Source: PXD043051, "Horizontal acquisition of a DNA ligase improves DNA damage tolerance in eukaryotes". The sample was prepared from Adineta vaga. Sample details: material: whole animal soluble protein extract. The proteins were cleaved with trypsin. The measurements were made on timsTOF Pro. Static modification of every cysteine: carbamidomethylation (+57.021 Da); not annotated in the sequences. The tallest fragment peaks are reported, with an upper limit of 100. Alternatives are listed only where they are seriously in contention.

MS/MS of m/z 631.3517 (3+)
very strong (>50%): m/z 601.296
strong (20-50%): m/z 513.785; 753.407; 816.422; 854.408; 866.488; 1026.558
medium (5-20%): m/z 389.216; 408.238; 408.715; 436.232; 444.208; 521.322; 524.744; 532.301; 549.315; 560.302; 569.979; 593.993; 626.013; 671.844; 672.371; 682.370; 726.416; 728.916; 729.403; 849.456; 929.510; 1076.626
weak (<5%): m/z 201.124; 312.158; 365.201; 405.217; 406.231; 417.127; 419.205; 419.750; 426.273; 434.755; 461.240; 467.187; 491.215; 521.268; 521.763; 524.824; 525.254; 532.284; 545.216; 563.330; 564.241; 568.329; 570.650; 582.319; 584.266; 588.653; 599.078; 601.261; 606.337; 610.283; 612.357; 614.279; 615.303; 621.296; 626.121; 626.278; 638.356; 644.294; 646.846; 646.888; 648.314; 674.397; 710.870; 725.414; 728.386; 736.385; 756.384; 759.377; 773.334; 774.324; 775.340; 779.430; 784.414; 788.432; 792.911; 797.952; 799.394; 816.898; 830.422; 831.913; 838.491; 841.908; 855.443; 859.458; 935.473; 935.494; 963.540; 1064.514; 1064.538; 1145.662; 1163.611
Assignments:
* 201.124 = IS internal
* 312.158 = PDV internal
* 365.201 = y6++
* 389.216 = y3+
* 408.238 = a4+
* 408.715 = y7++
* 419.205 = b4-NH3+
* 426.273 = PISK internal
* 436.232 = b4+
* 513.785 = y9++
* 521.322 = a5+
* 532.284 = b5-NH3+
* 549.315 = b5+
* 569.979 = y15+++
* 584.266 = y5-NH3+
* 601.296 = y5+
* 606.337 = b6+
* 638.356 = PISKPD internal
* 672.371 = y12++
* 725.414 = a7+
* 728.916 = y13++
* 736.385 = b7-NH3+
* 753.407 = b7+
* 788.432 = y14-H2O++
* 799.394 = y7-NH3+
* 816.422 = y7+
* 838.491 = a8+
* 849.456 = b8-NH3+
* 859.458 = b16++
* 866.488 = b8+
* 929.510 = y8+
* 963.540 = b9+
* 1026.558 = y9+
* 1076.626 = b10+
* 1145.662 = b11-H2O+
Interpretation: LANHIGFLPISKPDVDR (high)
Modifications: none | Chemical formula: C86H138N24O24 | Theoretical neutral mass: 1891.0316 Da | Precursor mass error: +0.9 ppm | Backbone bonds with an ion: 12 of 16